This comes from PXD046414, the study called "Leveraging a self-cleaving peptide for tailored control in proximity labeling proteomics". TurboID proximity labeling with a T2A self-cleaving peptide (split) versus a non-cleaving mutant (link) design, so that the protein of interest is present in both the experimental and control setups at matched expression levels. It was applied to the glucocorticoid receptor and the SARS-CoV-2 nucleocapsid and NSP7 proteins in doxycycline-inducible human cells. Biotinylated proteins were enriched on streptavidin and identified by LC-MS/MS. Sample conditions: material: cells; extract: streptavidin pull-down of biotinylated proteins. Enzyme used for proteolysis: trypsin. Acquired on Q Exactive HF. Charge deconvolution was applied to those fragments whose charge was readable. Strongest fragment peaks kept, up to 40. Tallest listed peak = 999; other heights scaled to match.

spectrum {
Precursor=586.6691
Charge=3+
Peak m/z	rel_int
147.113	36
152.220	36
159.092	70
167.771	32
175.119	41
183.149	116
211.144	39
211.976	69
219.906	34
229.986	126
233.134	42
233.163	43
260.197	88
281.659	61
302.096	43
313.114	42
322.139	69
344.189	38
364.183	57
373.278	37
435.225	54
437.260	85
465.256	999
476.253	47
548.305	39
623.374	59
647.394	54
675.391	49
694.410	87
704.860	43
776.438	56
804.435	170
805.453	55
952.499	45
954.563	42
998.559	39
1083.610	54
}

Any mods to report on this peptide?
Modifications to report: none.

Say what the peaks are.
147.113,y1
183.149,internal PI-CO
211.144,internal PI
233.134,b4++
260.197,y2
281.659,b5++
322.139,internal ASY
373.278,y3
435.225,internal LASY
437.260,a4
465.256,b4
476.253,b8++
623.374,y5
647.394,a6
675.391,b6
694.410,y6
776.438,a7
804.435,b7
954.563,y8
1083.610,y9

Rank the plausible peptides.
RPPNPIEFLASYLLK
How sure: firm
Other contenders: none

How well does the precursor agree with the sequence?
Error in ppm: -1.2 (calculated m/z 586.6698).

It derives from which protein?
Protein dpy-30 homolog (DPY30, Q9C005), residues 76 to 90.